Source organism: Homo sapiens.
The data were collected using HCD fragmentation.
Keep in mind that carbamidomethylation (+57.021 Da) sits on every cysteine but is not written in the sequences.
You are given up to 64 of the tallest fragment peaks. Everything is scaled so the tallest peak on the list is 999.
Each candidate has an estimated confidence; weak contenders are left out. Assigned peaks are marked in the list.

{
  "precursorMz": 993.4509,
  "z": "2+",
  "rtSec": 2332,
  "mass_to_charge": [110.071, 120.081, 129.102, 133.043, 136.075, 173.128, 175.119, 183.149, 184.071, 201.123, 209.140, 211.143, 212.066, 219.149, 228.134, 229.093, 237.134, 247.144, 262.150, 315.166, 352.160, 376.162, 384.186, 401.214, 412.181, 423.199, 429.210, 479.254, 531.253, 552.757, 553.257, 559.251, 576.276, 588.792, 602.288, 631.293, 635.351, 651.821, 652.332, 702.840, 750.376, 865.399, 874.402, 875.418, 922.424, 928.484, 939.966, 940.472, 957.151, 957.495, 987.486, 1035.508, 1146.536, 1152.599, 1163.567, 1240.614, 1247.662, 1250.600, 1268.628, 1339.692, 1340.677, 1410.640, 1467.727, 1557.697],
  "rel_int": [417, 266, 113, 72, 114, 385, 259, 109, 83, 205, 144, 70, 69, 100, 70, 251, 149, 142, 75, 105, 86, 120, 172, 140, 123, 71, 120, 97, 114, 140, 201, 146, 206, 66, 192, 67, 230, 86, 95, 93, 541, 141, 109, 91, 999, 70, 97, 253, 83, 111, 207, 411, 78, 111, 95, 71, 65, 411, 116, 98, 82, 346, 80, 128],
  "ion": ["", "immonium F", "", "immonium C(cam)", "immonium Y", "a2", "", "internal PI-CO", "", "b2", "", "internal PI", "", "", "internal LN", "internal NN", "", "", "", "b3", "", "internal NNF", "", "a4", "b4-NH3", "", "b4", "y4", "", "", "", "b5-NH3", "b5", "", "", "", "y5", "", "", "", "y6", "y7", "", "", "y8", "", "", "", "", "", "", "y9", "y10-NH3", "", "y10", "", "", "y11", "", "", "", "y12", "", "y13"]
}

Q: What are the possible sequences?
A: SLNNFCSQIGDDRPISY
Confidence: 0.99

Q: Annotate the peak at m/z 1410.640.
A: At m/z 1410.640 the ion is y12, which denotes the last 12 residues (CSQIGDDRPISY), charge 1+.